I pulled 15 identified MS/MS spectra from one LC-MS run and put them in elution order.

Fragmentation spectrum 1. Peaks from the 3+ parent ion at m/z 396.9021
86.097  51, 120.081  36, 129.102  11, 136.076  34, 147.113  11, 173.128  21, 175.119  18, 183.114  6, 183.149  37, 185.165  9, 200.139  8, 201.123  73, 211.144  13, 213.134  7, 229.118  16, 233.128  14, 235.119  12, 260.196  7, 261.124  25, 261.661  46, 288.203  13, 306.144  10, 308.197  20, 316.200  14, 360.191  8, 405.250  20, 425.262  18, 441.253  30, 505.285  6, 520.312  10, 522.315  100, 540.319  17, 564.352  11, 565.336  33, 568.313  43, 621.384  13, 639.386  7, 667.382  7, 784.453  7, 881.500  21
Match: PPLPYVPHIR [confident, 99%]
Formula: C58H89N15O12; Explained intensity: 68%; Protein: Gamma-interferon-inducible lysosomal thiol reductase (PSYICH_LOCUS1047, A0A9P0CEF3); Residues: 164-173; Measured neutral mass: 1187.684 Da
Annotation: 86.097 L/I immonium, 136.076 Y immonium, 175.119 y1, 183.149 int. PL-28, 211.144 int. PL, 213.134 y3(2+), 233.128 int. PY-28, 235.119 int. PH, 261.124 int. PY, 261.661 y4(2+), 288.203 y2, 308.197 b3, 360.191 int. PYV, 405.250 b4, 425.262 y3, 441.253 y7(2+), 505.285 y4-17, 522.315 y4, 540.319 a5, 568.313 b5, 621.384 y5, 639.386 a6, 667.382 b6, 784.453 y6, 881.500 y7

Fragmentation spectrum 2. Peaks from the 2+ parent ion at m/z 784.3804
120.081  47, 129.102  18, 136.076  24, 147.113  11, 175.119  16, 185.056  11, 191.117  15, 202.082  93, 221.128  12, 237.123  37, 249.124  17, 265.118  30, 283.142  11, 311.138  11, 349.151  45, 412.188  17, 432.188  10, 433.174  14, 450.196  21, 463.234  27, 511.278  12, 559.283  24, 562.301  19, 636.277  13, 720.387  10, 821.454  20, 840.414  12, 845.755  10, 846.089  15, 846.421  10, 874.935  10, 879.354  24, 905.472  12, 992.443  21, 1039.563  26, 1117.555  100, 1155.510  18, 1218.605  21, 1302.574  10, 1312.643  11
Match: SNFTPDTEIVGQMK as its M+1 isotope [confident, 99%]
Formula: C67H107N17O24S; Explained intensity: 57%; Protein: SRP54-type proteins GTP-binding domain-containing protein (PSYICH_LOCUS11466, A0A9P0D5N0); Residues: 259-272; Measured neutral mass: 1566.746 Da (M+1 peak)
Annotation: 120.081 F immonium, 129.102 y1-18, 147.113 y1, 185.056 b2-17, 202.082 b2, 221.128 int. FT-28, 249.124 int. FT, 349.151 b3, 432.188 b4-18, 433.174 b4-17, 450.196 b4, 463.234 y4, 559.283 y10(2+), 562.301 y5, 905.472 y8, 1117.555 y10, 1218.605 y11

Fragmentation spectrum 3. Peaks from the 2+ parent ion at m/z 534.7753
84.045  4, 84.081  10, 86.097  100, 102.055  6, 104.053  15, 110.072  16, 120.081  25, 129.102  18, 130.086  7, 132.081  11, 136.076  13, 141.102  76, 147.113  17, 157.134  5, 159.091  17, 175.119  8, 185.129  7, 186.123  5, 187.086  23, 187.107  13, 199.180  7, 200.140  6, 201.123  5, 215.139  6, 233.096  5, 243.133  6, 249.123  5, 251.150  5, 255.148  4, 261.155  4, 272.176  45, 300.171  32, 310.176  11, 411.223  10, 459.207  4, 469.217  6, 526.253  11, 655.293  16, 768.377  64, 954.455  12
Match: LWLEDTYK as its M+1 isotope [confident, 99%]
Formula: C51H74N10O15; Explained intensity: 63%; Protein: 28S ribosomal protein S30, mitochondrial (PSYICH_LOCUS7034, A0A9P0GEA2); Residues: 520-527; Measured neutral mass: 1067.536 Da (M+1 peak)
Annotation: 84.045 E-18 immonium, 84.081 K-17 immonium, 86.097 L/I immonium, 102.055 E immonium, 129.102 y1-18, 130.086 y1-17, 136.076 Y immonium, 147.113 y1, 159.091 W immonium, 215.139 int. LE-28, 243.133 int. LE, 272.176 a2, 300.171 b2, 310.176 y2, 411.223 y3, 459.207 int. LEDT, 469.217 y7-17(2+), 526.253 y4, 655.293 y5, 768.377 y6, 954.455 y7

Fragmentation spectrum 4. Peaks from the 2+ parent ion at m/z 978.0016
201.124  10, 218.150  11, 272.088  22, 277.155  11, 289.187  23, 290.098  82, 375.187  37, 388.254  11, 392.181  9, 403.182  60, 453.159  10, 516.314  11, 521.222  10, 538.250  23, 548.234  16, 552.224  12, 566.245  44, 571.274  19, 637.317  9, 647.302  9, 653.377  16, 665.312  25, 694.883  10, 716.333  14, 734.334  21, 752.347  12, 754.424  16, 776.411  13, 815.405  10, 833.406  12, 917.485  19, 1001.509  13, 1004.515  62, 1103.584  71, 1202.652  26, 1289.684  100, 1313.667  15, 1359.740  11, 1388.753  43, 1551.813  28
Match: SSDIYVSVVSYTHQVAAK as its M+1 isotope [confident, 99%]
Formula: C87H136N22O29; Explained intensity: 88%; Protein: Rab GDP dissociation inhibitor (PSYICH_LOCUS1420, A0A9P0G5Q4); Residues: 329-346; Measured neutral mass: 1953.989 Da (M+1 peak)
Annotation: 201.124 y2-17, 218.150 y2, 272.088 b3-18, 277.155 int. IY, 289.187 y3, 290.098 b3, 375.187 a4, 388.254 y4, 392.181 int. DIY, 403.182 b4, 516.314 y5, 538.250 a5, 548.234 b5-18, 566.245 b5, 637.317 a6, 647.302 b6-18, 653.377 y6, 665.312 b6, 694.883 y13(2+), 734.334 b7-18, 752.347 b7, 754.424 y7, 776.411 y14(2+), 833.406 b15(2+), 917.485 y8, 1004.515 y9, 1103.584 y10, 1202.652 y11, 1289.684 y12, 1388.753 y13, 1551.813 y14

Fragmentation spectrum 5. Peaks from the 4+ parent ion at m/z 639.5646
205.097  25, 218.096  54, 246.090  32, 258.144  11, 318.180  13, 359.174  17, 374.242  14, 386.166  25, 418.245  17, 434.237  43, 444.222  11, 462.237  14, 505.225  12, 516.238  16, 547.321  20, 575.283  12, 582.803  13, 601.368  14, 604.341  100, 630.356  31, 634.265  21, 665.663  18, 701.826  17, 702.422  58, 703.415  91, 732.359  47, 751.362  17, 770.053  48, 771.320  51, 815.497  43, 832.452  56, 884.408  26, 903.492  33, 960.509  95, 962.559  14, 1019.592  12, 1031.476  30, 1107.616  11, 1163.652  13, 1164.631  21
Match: NMLAEHDKLVEEIFIHEDQDK as its M+2 isotope [confident, 99%]
Formula: C111H173N29O38S; Explained intensity: 37%; Protein: peptidylprolyl isomerase (PSYICH_LOCUS13181, A0A9P0D1L7); Residues: 179-199; Measured neutral mass: 2554.229 Da (M+2 peak)
Annotation: 218.096 a2, 246.090 b2, 359.174 b3, 374.242 int. IFI, 386.166 y6(2+), 505.225 y4, 516.238 y8(2+), 634.265 y5, 665.663 y16(3+), 701.826 y11(2+), 732.359 y18(3+), 751.362 y12(2+), 770.053 y19(3+), 771.320 y6, 884.408 y7, 1031.476 y8

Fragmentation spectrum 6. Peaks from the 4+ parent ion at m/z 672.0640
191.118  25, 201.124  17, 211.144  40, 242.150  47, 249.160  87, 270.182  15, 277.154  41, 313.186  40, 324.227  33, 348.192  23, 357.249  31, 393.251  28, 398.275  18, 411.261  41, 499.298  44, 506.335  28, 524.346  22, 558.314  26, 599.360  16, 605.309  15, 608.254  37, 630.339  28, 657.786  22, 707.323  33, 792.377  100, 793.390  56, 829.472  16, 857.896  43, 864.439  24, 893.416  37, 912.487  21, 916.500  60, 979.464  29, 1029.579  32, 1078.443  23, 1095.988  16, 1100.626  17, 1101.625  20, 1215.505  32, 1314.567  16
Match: YIAFSTSEAMGIVVHENDDSSHFK as its M+1 isotope [fairly confident, 90%]
Formula: C118H174N30O40S; Explained intensity: 40%; Protein: Uncharacterized protein (PSYICH_LOCUS9059, A0A9P0CU43); Residues: 186-209; Measured neutral mass: 2684.227 Da (M+1 peak)
Annotation: 249.160 a2, 270.182 int. GIV, 277.154 b2, 348.192 b3, 605.309 y5, 608.254 y10(2+), 657.786 y11(2+), 707.323 y12(2+), 792.377 y14(2+), 857.896 y15(2+), 893.416 y16(2+), 1078.443 y9, 1215.505 y10, 1314.567 y11

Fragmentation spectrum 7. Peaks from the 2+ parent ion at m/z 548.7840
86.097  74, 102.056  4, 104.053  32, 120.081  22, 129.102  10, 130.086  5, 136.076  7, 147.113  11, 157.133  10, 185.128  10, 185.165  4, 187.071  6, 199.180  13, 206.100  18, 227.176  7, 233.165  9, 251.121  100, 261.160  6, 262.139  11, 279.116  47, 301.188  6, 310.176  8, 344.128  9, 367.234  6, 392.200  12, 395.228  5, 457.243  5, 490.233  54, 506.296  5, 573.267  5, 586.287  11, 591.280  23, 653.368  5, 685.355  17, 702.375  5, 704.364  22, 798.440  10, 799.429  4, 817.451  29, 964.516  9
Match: MFLLTPMDK as its M+1 isotope [confident, 99%]
Formula: C50H82N10O13S2; Explained intensity: 78%; Protein: Prefoldin subunit 1 (PSYICH_LOCUS8897, A0A9P0GGB2); Residues: 66-74; Measured neutral mass: 1095.553 Da (M+1 peak)
Annotation: 86.097 L/I immonium, 104.053 M immonium, 120.081 F immonium, 129.102 y1-18, 130.086 y1-17, 147.113 y1, 199.180 int. LL-28, 227.176 int. LL, 233.165 int. FL-28, 251.121 a2, 261.160 int. FL, 262.139 y2, 279.116 b2, 344.128 int. PMD, 392.200 b3, 490.233 y4, 573.267 y5-18, 591.280 y5, 704.364 y6, 817.451 y7, 964.516 y8

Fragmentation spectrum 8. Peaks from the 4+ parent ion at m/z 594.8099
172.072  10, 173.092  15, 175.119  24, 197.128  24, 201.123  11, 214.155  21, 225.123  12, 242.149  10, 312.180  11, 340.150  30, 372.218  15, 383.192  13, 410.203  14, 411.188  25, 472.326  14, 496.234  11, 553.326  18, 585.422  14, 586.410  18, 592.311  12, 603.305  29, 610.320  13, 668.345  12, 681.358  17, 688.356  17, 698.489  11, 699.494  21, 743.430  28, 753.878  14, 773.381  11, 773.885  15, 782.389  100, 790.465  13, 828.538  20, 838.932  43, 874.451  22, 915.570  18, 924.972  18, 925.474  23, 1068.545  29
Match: QLDAVTAIGMGLHGTLEDQLHR as its M+1 isotope [confident, 99%]
Formula: C101H167N31O33S; Explained intensity: 70%; Protein: Alpha-actinin, sarcomeric (PSYICH_LOCUS5733, A0A9P0CRR4); Residues: 696-717; Measured neutral mass: 2375.210 Da (M+1 peak)
Annotation: 173.092 int. TA, 175.119 y1, 201.123 int. VT, 214.155 a2, 225.123 b2-17, 242.149 b2, 312.180 y2, 340.150 b3-17, 410.203 b4-18, 411.188 b4-17, 553.326 y4, 603.305 y10(2+), 610.320 b6-18, 668.345 y5, 681.358 b7-18, 688.356 y12(2+), 753.878 y13(2+), 773.381 y14-18(2+), 773.885 y14-17(2+), 782.389 y14(2+), 838.932 y15(2+), 874.451 y16(2+), 924.972 y17(2+), 925.474 y17(2+) 13C, 1068.545 y9

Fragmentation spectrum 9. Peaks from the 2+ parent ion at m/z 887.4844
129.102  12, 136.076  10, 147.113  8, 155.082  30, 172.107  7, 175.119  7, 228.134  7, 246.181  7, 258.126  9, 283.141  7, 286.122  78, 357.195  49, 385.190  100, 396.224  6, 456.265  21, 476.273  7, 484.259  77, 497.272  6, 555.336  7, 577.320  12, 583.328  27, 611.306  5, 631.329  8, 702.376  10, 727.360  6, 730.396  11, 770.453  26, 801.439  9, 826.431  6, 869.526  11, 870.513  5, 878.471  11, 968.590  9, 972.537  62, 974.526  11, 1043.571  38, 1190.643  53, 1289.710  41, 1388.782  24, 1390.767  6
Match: PGMVVVFAPANITTEVK as its M+1 isotope [fairly confident, 90%]
Formula: C81H133N19O23S; Explained intensity: 85%; Measured neutral mass: 1772.954 Da (M+1 peak)
Annotation: 129.102 y1-18, 147.113 y1, 155.082 b2, 228.134 int. NI, 246.181 y2, 258.126 a3, 283.141 int. PAN, 286.122 b3, 357.195 a4, 385.190 b4, 396.224 int. PANI, 456.265 a5, 476.273 y4, 484.259 b5, 497.272 int. PANIT, 555.336 a6, 577.320 y5, 583.328 b6, 730.396 b7, 801.439 b8, 878.471 precursor-17(2+), 972.537 y9, 1043.571 y10, 1190.643 y11, 1289.710 y12, 1388.782 y13

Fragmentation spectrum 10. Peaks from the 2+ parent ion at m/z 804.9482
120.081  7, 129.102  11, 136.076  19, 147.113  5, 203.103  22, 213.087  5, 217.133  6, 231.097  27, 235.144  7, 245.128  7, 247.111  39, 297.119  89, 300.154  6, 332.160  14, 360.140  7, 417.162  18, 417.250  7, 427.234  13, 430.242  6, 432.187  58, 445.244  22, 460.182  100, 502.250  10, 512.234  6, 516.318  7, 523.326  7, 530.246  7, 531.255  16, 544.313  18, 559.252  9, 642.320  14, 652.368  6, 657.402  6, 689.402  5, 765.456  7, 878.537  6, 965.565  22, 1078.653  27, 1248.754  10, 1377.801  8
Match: TEEGILSILETFKK as its M+1 isotope [confident, 99%]
Formula: C73H122N16O24; Explained intensity: 33%; Protein: Uncharacterized protein (PSYICH_LOCUS14928, A0A9P0GMS7); Residues: 425-438; Measured neutral mass: 1607.882 Da (M+1 peak)
Annotation: 120.081 F immonium, 129.102 y1-18, 147.113 y1, 203.103 a2, 213.087 b2-18, 231.097 b2, 300.154 int. EGI, 360.140 b3, 417.162 b4, 502.250 a5, 512.234 b5-18, 523.326 y4, 530.246 b5, 652.368 y5, 689.402 y12(2+), 765.456 y6, 878.537 y7, 965.565 y8, 1078.653 y9, 1248.754 y11, 1377.801 y12

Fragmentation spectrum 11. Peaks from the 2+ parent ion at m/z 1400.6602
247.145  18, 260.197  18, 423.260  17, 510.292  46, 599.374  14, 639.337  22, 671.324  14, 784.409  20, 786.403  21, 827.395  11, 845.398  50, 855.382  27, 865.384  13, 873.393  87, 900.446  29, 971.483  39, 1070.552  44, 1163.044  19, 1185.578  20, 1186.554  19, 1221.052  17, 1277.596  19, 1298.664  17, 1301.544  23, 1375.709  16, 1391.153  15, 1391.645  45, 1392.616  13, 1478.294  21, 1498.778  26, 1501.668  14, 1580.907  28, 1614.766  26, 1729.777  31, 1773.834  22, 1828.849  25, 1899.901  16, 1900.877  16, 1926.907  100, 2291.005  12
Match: FVIDC[Carbamidomethyl]THPSEDSILDVANFESYLK as its M+1 isotope [confident, 99%]
Formula: C125H187N29O42S; Explained intensity: 64%; Protein: Large ribosomal subunit protein eL22 (PSYICH_LOCUS12397, A0A9P0D4H6); Residues: 34-57; Measured neutral mass: 2799.306 Da (M+1 peak)
Annotation: 247.145 b2, 260.197 y2, 423.260 y3, 510.292 y4, 639.337 y5, 786.403 y6, 845.398 a7, 855.382 b7-18, 865.384 b15(2+), 873.393 b7, 900.446 y7, 971.483 y8, 1070.552 y9, 1163.044 y20(2+), 1185.578 y10, 1298.664 y11, 1301.544 b11, 1391.153 precursor-18(2+), 1391.645 precursor-17(2+), 1498.778 y13, 1501.668 b13, 1729.777 b15, 1828.849 b16

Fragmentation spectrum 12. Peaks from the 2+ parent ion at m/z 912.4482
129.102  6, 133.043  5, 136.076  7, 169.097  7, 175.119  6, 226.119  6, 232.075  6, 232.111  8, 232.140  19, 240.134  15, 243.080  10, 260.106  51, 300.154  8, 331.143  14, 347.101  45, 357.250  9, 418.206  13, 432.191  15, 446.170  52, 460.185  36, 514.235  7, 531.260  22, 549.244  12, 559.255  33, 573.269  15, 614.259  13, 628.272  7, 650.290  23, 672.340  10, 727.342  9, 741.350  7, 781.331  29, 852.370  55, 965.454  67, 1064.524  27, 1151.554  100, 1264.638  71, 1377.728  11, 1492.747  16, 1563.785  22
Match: VC[Carbamidomethyl]ADIISVLAMTMGEGR as its M+1 isotope [confident, 99%]
Formula: C75H131N21O25S3; Explained intensity: 85%; Protein: 26S proteasome non-ATPase regulatory subunit 2 (PSYICH_LOCUS4281, A0A9P0CR93); Residues: 103-119; Measured neutral mass: 1822.882 Da (M+1 peak)
Annotation: 133.043 C(cam) immonium, 175.119 y1, 232.075 int. C[Carbamidomethyl]A, 232.111 a2, 232.140 y2, 260.106 b2, 300.154 int. ADI, 331.143 b3, 347.101 int. C[Carbamidomethyl]AD, 418.206 y4, 446.170 b4, 460.185 int. C[Carbamidomethyl]ADI, 531.260 a5, 549.244 y5, 559.255 b5, 650.290 y6, 672.340 b6, 781.331 y7, 852.370 y8, 965.454 y9, 1064.524 y10, 1151.554 y11, 1264.638 y12, 1377.728 y13, 1492.747 y14, 1563.785 y15

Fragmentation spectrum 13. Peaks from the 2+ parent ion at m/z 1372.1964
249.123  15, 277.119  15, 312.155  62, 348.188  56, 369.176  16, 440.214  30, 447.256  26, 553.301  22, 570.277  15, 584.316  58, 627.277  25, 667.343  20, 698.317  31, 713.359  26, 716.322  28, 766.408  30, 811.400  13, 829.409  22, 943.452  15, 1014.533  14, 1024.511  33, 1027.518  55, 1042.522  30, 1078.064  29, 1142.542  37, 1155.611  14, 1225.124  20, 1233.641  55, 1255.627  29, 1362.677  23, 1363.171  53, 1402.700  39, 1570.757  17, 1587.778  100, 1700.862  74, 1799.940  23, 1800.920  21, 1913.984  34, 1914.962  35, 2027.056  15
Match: EFPVDGALNVLGQFLDSNLEHVSNK as its M+1 isotope [confident, 99%]
Formula: C122H188N32O40; Explained intensity: 90%; Protein: RRM domain-containing protein (PSYICH_LOCUS1090, A0A9P0G2U8); Residues: 65-89; Measured neutral mass: 2742.378 Da (M+1 peak)
Annotation: 249.123 a2, 277.119 b2, 312.155 int. PVD, 348.188 y3, 369.176 int. PVDG, 440.214 int. PVDGA, 447.256 y4, 553.301 int. PVDGAL, 584.316 y5, 627.277 b6-18, 698.317 b7-18, 713.359 y6, 716.322 b7, 811.400 b8-18, 829.409 b8, 943.452 b9, 1014.533 a10, 1024.511 b10-18, 1027.518 y9, 1042.522 b10, 1078.064 y20(2+), 1142.542 y10, 1155.611 b11, 1225.124 y23-17(2+), 1233.641 y23(2+), 1255.627 y11, 1362.677 precursor-18(2+), 1363.171 precursor-17(2+), 1402.700 y12, 1570.757 y14-17, 1587.778 y14, 1700.862 y15, 1799.940 y16, 1913.984 y17, 2027.056 y18

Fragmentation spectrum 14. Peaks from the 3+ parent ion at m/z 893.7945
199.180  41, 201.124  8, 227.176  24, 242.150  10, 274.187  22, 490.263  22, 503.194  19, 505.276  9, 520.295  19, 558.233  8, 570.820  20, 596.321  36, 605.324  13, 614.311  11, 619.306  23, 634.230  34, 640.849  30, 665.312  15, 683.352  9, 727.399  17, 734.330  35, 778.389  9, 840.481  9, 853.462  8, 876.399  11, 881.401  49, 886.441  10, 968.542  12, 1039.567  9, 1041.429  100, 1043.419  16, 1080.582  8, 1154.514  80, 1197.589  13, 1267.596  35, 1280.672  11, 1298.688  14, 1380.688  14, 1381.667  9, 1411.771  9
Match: LIEGSGGILQATSALLLC[Carbamidomethyl]FDESEVR as its M+1 isotope [confident, 99%]
Formula: C116H192N30O40S; Explained intensity: 64%; Protein: Vinculin (PSYICH_LOCUS3225, A0A9P0G8R2); Residues: 107-131; Measured neutral mass: 2678.362 Da (M+1 peak)
Annotation: 199.180 a2, 227.176 b2, 242.150 int. LQ, 274.187 y2, 490.263 y4, 614.311 b7, 619.306 y5, 727.399 b8, 734.330 y6, 840.481 b9, 881.401 y7, 968.542 b10, 1039.567 b11, 1041.429 y8, 1154.514 y9, 1267.596 y10, 1280.672 b14-18, 1298.688 b14, 1380.688 y11, 1411.771 b15

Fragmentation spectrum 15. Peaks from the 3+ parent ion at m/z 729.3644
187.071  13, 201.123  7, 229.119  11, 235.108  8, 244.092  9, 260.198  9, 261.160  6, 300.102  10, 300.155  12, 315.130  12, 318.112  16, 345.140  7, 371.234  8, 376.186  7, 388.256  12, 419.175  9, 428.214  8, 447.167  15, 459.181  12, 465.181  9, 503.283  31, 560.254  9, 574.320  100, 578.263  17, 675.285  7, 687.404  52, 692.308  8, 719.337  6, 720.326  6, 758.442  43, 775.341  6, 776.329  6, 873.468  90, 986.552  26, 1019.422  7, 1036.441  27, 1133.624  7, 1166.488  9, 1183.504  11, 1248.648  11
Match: EGM[Oxidation]FLNTQDFLDAIADQLK as its M+1 isotope [fairly confident, 85%]
Formula: C96H149N23O33S; Explained intensity: 73%; Protein: Isocitrate dehydrogenase [NADP] (PSYICH_LOCUS5210, A0A9P0CM69); Residues: 420-438; Measured neutral mass: 2185.071 Da (M+1 peak)
Annotation: 187.071 b2, 201.123 int. LD-28, 229.119 int. LD, 244.092 int. QD, 260.198 y2, 261.160 int. FL, 300.155 int. LDA, 315.130 int. ADQ, 345.140 int. TQD, 371.234 y3-17, 376.186 int. DFL, 388.256 y3, 428.214 int. IADQ, 459.181 int. NTQD, 503.283 y4, 574.320 y5, 687.404 y6, 758.442 y7, 873.468 y8, 986.552 y9, 1133.624 y10, 1248.648 y11

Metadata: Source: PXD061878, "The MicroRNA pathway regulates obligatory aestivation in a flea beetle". The sample was prepared from Psylliodes chrysocephalus. Sample details: material: whole body, adult females (pool of 4). Protease for the digest: trypsin. MS instrument: Q Exactive | fragmentation: HCD.